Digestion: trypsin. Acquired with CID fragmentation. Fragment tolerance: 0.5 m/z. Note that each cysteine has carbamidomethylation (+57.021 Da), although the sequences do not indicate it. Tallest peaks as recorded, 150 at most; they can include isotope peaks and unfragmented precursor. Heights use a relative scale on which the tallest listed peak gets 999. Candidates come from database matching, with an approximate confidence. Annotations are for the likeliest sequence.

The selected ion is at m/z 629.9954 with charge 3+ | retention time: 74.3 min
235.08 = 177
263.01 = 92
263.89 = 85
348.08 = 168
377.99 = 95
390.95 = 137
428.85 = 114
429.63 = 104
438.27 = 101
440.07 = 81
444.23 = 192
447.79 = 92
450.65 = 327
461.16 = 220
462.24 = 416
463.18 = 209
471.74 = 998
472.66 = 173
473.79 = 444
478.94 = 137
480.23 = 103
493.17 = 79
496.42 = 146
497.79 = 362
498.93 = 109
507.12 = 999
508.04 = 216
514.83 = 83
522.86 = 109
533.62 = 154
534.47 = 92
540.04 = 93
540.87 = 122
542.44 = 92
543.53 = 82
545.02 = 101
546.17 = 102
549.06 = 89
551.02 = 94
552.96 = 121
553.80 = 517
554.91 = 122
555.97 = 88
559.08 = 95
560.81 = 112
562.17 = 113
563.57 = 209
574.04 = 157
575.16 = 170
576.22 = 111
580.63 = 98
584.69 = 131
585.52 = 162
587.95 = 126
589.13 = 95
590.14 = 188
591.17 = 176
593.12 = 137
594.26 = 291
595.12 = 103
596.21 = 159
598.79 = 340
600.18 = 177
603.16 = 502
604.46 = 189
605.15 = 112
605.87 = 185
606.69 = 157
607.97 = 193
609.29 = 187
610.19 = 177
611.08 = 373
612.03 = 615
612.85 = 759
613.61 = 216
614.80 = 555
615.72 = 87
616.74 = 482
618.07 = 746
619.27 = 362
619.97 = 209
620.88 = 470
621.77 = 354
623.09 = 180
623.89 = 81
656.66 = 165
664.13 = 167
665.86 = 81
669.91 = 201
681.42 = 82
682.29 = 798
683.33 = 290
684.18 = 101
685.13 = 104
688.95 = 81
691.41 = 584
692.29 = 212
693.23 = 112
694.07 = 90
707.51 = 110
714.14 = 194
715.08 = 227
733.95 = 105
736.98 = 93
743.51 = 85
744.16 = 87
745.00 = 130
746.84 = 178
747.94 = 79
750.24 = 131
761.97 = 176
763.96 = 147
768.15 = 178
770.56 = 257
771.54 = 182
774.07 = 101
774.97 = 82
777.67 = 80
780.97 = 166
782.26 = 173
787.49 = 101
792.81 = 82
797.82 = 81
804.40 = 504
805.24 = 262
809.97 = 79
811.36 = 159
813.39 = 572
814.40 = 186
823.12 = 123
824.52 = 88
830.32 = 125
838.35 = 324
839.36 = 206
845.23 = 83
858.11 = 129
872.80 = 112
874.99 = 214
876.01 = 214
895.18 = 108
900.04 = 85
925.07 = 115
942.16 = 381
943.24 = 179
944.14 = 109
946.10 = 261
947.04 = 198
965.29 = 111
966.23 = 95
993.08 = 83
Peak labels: 348.08 = y4, 461.16 = y5, 471.74 = y10^2+, 614.80 = y13^2+, 691.41 = y15^2+, 813.39 = y17^2+, 263.01 = b2, 473.79 = b9^2+, 507.12 = b4 or y11^2+
Best hit: DFDEPGTLAPTGLLLGGSK
Probability: 0.99
Other candidates: none close
Modifications: none; Formula: C84H134N20O29; Precursor mass error: +1.0 ppm; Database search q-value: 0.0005; Observed mass: 1886.964 Da; Residues the ladder does not order: D1-F2, D3-E4, P5-G6, T7-A9, P10-L14, G16-K19